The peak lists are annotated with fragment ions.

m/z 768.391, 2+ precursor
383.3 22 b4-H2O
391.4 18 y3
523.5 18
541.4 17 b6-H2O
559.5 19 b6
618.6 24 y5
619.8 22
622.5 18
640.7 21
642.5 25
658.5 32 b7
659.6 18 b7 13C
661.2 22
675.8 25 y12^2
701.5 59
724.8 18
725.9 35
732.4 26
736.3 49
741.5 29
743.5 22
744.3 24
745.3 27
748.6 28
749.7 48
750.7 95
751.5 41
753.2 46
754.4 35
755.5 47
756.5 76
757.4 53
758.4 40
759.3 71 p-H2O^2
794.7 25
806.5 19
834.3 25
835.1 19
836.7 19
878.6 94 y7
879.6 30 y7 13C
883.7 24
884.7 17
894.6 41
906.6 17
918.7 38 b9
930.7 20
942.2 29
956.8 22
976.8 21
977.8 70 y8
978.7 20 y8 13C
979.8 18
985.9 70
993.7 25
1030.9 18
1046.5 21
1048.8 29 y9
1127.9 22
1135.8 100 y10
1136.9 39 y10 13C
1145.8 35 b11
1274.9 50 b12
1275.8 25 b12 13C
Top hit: N[Deamidated]ATISAVLM[Oxidation]NLESR, high
Molecular formula: C63H110N18O24S; Calculated monoisotopic mass: 1534.7661 Da; Cleavages seen: 8 of 13; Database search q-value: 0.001

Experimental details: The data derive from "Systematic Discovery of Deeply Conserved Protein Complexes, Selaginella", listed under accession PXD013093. The sample was sourced from Selaginella moellendorffii. Sample conditions: run type: fraction series; material: green tissue; extract: native protein extract, size exclusion chromatography; fraction: SEC fraction 06. Cleaved with trypsin. Acquisition instrument: Orbitrap Fusion Lumos. The fragment scans are low resolution (about ±0.5 m/z).